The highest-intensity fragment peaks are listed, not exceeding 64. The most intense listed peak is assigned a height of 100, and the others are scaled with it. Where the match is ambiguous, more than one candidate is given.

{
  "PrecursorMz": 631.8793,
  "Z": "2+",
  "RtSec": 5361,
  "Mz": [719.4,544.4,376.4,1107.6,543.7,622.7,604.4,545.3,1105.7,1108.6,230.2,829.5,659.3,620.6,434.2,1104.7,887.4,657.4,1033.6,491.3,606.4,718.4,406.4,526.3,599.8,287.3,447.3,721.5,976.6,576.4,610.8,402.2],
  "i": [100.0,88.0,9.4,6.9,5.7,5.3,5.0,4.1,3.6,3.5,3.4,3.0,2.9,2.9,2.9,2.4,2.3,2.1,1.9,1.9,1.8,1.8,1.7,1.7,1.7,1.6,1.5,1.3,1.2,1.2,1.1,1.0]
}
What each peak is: 376.4 y1, 447.3 y2, 544.4 y3, 659.3 y4, 829.5 y6, 434.2 b2, 491.3 b3, 604.4 b4, 719.4 b5, 887.4 b7, 526.3 y3-H2O, 545.3 y3 13C
First choice: [TMT6plex]-GFGLDPAK[TMT6plex]
Chance of being right: 99%
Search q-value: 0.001; From protein: Glucosamine-6-phosphate deaminase (PAPYR_5649, A0ABQ8UHG3); Taxon: Paratrimastix pyriformis; Measured neutral mass: 1261.744 Da; Termini: one end was not made by the enzyme

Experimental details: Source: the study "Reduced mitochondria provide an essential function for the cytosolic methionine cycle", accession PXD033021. Source species: Paratrimastix pyriformis. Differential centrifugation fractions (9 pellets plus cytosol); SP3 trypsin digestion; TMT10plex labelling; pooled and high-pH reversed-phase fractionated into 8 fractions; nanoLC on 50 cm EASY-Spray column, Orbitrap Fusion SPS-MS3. Conditions of this sample: material: cells; tmt channels: differential centrifugation subcellular fractions (LOPIT). Protease: trypsin. The instrument was Orbitrap Fusion, and the fragmentation method was CID. Expect fragment mass errors of up to 0.5 m/z.